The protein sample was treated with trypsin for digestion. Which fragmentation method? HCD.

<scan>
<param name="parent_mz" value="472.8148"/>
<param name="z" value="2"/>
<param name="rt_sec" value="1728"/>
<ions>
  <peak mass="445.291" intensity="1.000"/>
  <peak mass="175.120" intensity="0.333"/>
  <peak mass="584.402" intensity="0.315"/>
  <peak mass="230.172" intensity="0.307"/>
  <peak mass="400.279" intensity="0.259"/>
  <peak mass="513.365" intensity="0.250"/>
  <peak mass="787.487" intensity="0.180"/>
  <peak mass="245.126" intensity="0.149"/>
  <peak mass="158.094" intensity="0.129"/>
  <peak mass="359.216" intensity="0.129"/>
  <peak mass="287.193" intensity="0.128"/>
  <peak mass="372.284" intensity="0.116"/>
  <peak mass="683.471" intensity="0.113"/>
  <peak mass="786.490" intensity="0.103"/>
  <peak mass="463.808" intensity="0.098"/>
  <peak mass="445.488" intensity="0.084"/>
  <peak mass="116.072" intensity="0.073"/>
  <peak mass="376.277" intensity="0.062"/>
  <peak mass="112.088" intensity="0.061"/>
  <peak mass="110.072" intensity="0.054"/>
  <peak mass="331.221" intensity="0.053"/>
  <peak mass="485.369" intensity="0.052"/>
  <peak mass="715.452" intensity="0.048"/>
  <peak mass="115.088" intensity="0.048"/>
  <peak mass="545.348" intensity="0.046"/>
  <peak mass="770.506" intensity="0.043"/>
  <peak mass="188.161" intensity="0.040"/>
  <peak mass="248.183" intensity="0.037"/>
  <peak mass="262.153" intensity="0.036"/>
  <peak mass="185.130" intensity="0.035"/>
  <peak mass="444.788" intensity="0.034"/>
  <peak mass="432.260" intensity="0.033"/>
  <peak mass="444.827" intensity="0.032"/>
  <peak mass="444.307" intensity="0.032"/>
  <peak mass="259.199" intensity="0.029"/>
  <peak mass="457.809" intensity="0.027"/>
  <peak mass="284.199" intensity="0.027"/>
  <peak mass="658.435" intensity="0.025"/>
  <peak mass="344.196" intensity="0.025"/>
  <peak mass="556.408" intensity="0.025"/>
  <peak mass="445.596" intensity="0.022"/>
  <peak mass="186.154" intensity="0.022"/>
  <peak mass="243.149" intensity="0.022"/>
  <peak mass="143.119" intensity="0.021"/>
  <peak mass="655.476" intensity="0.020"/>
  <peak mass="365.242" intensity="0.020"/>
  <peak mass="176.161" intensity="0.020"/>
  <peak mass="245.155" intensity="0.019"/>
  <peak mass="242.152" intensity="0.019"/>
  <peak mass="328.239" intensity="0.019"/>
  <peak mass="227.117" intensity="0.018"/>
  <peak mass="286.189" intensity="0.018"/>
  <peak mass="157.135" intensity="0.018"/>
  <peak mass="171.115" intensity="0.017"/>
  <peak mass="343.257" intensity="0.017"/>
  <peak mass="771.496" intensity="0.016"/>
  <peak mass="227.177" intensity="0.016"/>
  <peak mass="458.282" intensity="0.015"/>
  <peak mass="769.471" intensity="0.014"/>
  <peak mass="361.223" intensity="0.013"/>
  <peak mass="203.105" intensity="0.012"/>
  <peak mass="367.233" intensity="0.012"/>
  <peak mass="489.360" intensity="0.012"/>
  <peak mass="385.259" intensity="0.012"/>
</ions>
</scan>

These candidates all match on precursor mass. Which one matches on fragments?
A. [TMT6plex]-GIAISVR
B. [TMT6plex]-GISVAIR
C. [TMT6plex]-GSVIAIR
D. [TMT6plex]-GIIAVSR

(D)

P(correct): 99%
Assigned peaks:
  112.088 imm R-NH3
  143.119 internal AV-CO
  157.135 internal IA-CO
  158.094 y1-NH3
  171.115 internal AV
  175.120 y1
  185.130 internal IA
  227.177 internal II
  230.172 cleaved tag
  245.126 y2-NH3
  259.199 a1
  262.153 y2
  284.199 internal IAV
  287.193 b1
  344.196 y3-NH3
  361.223 y3
  372.284 a2
  400.279 b2
  432.260 y4
  463.808 prec-H2O^2+
  485.369 a3
  513.365 b3
  545.348 y5
  556.408 a4
  584.402 b4
  655.476 a5
  658.435 y6
  683.471 b5
  770.506 b6